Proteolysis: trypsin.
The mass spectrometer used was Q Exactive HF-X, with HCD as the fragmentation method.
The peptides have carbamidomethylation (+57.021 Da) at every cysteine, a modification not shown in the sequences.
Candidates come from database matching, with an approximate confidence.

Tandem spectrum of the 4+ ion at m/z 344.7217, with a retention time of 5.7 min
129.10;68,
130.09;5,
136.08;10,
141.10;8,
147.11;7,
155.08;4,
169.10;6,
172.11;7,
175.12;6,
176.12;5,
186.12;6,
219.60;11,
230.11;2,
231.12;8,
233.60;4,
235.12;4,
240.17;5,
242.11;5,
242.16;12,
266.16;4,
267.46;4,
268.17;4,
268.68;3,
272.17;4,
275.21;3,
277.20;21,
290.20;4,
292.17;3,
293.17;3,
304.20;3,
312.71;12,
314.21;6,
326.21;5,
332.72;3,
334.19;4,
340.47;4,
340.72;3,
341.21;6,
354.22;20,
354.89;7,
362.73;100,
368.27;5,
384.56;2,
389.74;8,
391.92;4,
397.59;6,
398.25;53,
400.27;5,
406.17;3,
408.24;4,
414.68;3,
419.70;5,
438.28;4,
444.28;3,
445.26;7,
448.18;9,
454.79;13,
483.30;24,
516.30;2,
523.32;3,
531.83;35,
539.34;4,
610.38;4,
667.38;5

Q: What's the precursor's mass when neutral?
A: By the relation M = (m/z − 1.00728) × 4, M is 1374.858 Da.

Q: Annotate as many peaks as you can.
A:
175.12 → y1+ +R
272.17 → y2+ +P
400.27 → y3+ +K
314.21 → y5++ +AR
362.73 → y6++ +P
242.16 → y6+++
398.25 → y7++ +A
454.79 → y8++ +L
483.30 → y9++ +G
531.83 → y10++ +P
354.89 → y10+++
397.59 → y11+++ +K
186.12 → b2+ +GK
326.21 → b10+++
539.34 → y4-NH3+
610.38 → y5-NH3+
354.22 → y6-NH3++
389.74 → y7-NH3++
523.32 → y10-NH3++
169.10 → b2-NH3+
340.47 → p-NH3++++
155.08 → int. PG
268.17 → int. PGL
340.72 → p-NH3++++ iso1

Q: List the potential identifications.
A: GKKPGLAPARKPR (high, 99%)